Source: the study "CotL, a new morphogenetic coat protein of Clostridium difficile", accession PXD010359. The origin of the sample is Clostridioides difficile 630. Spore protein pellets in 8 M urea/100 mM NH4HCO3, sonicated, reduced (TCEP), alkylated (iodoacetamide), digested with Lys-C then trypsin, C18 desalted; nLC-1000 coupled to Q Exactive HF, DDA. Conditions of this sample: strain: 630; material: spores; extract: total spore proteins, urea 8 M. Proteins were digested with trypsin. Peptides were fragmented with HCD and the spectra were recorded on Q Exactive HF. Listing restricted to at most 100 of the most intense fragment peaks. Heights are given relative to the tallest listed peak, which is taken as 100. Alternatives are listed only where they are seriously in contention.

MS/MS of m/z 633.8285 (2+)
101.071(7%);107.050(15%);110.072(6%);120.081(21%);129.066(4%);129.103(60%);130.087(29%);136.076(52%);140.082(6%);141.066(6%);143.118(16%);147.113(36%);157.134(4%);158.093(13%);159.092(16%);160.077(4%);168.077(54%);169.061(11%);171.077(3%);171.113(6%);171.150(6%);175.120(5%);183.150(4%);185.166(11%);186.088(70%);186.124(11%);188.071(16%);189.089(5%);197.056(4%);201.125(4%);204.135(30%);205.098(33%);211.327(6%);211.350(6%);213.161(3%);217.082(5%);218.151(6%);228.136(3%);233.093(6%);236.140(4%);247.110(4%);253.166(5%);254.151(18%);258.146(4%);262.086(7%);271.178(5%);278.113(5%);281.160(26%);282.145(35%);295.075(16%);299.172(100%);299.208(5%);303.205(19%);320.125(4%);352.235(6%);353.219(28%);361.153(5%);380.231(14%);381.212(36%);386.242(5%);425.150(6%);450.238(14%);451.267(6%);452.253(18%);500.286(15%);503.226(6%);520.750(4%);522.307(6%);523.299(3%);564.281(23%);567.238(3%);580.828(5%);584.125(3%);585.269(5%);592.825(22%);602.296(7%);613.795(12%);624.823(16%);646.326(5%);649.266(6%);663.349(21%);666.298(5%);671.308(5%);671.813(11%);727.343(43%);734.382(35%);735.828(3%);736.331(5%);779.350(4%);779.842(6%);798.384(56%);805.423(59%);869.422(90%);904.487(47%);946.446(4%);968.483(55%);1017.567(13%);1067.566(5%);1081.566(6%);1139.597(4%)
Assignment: QGIVAAYNM[Oxidation]VGK, probability 0.99
Modified residues: oxidation on M9
Molecular formula: C55H91N15O17S
Precursor error: -1.1 ppm
Share of listed intensity explained: 74%
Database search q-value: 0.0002
From protein: Oxidoreductase, NAD/FAD binding subunit (CD630_01760, Q18CR6)
Observed mass: 1265.642 Da
Residues the ladder does not order: Q1-G2
Assignments:
* 147.113 = y1
* 204.135 = y2
* 303.205 = y3
* 450.238 = y4
* 564.281 = y5
* 727.343 = y6
* 798.384 = y7
* 869.422 = y8
* 968.483 = y9
* 1081.566 = y10
* 186.088 = b2
* 299.172 = b3
* 129.103 = y1-H2O
* 130.087 = y1-NH3
* 186.124 = y2-H2O
* 386.242 = y4-CH4SO
* 500.286 = y5-CH4SO
* 663.349 = y6-CH4SO
* 734.382 = y7-CH4SO
* 805.423 = y8-CH4SO
* 904.487 = y9-CH4SO
* 168.077 = b2-H2O
* 169.061 = b2-NH3
* 281.160 = b3-H2O
* 282.145 = b3-NH3
* 380.231 = b4-H2O
* 381.212 = b4-NH3
* 451.267 = b5-H2O
* 452.253 = b5-NH3
* 522.307 = b6-H2O
* 946.446 = b9-H2O
* 101.071 = a1
* 158.093 = a2
* 271.178 = a3
* 624.823 = prec-H2O 2+
* 143.118 = internal GI-CO
* 171.113 = internal GI
* 185.166 = internal IV-CO
* 213.161 = internal IV
* 247.110 = internal M[Oxidation]V
* 262.086 = internal NM[Oxidation]
* 278.113 = internal YN
* 361.153 = internal NM[Oxidation]V
* 425.150 = internal YNM[Oxidation]
* 136.076 = Imm-Y